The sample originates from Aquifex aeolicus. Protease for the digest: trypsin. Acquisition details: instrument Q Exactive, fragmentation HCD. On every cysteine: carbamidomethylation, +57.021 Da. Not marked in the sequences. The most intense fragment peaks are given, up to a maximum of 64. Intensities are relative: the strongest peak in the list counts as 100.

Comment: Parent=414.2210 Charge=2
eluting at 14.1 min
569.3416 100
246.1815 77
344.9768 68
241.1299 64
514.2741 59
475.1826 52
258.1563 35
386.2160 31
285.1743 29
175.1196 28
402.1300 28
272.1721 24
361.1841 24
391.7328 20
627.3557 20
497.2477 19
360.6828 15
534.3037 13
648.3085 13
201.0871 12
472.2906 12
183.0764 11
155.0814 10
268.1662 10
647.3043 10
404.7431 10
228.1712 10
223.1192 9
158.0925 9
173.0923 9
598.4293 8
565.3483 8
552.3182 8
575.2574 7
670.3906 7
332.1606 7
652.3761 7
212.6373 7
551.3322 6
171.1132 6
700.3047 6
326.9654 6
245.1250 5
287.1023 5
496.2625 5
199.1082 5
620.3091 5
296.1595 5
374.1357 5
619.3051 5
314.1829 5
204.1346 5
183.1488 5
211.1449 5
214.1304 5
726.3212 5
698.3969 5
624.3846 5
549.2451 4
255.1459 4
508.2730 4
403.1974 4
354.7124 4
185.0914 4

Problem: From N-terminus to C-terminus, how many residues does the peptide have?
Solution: 7 residues long.

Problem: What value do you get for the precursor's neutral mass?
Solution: Neutral mass: 826.427 Da; formula: (m/z − 1.00728) × 2.

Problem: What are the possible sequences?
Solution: {"EAIQNPR": "99%"}

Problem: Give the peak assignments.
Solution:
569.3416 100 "?"
246.1815 77 "?"
344.9768 68 "?"
241.1299 64 "?"
514.2741 59 "y4"
475.1826 52 "?"
258.1563 35 "?"
386.2160 31 "y3"
285.1743 29 "?"
175.1196 28 "y1"
402.1300 28 "?"
272.1721 24 "y2"
361.1841 24 "?"
391.7328 20 "?"
627.3557 20 "y5"
497.2477 19 "y4-NH3"
360.6828 15 "?"
534.3037 13 "?"
648.3085 13 "?"
201.0871 12 "b2"
472.2906 12 "?"
183.0764 11 "b2-H2O"
155.0814 10 "?"
268.1662 10 "?"
647.3043 10 "?"
404.7431 10 "?"
228.1712 10 "?"
223.1192 9 "?"
158.0925 9 "y1-NH3"
173.0923 9 "a2"
598.4293 8 "?"
565.3483 8 "?"
552.3182 8 "?"
575.2574 7 "?"
670.3906 7 "?"
332.1606 7 "?"
652.3761 7 "?"
212.6373 7 "?"
551.3322 6 "?"
171.1132 6 "?"
700.3047 6 "?"
326.9654 6 "?"
245.1250 5 "?"
287.1023 5 "?"
496.2625 5 "y4-H2O"
199.1082 5 "?"
620.3091 5 "?"
296.1595 5 "b3-H2O"
374.1357 5 "?"
619.3051 5 "?"
314.1829 5 "y5^2"
204.1346 5 "?"
183.1488 5 "?"
211.1449 5 "?"
214.1304 5 "?"
726.3212 5 "?"
698.3969 5 "y6"
624.3846 5 "?"
549.2451 4 "?"
255.1459 4 "y2-NH3"
508.2730 4 "?"
403.1974 4 "?"
354.7124 4 "?"
185.0914 4 "?"

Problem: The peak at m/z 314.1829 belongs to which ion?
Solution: At m/z 314.1829 the ion is y5^2, which denotes the last 5 residues (IQNPR), charge 2+.

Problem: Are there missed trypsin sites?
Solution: It has none.

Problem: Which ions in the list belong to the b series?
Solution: b2.